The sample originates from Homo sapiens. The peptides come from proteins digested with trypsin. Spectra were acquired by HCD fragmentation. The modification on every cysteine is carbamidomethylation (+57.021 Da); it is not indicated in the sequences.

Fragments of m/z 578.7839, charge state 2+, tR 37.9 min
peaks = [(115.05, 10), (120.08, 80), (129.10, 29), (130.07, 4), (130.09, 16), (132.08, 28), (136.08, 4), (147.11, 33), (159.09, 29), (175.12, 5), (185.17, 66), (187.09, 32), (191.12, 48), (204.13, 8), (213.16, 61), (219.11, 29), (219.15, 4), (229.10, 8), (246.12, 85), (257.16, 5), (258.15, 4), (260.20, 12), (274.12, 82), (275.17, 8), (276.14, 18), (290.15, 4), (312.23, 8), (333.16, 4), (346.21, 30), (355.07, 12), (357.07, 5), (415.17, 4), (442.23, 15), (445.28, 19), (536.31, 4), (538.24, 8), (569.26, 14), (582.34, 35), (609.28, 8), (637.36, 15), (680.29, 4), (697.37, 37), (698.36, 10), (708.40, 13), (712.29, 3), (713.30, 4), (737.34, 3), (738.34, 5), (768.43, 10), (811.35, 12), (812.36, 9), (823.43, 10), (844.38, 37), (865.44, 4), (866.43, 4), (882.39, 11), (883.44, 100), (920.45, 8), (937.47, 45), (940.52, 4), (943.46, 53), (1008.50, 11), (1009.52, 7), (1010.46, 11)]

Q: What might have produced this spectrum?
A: SWWN(deam)HVAQK
Posterior probability: 0.99

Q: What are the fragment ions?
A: {"147.11": "y1", "275.17": "y2", "346.21": "y3", "445.28": "y4", "582.34": "y5", "697.37": "y6", "883.44": "y7", "442.23": "y7++", "274.12": "b2", "712.29": "b5", "811.35": "b6", "882.39": "b7", "1010.46": "b8", "129.10": "y1-H2O", "130.09": "y1-NH3", "257.16": "y2-H2O", "258.15": "y2-NH3", "866.43": "y7-NH3", "246.12": "a2", "538.24": "internal WN(deam)HV", "159.09": "Imm-W"}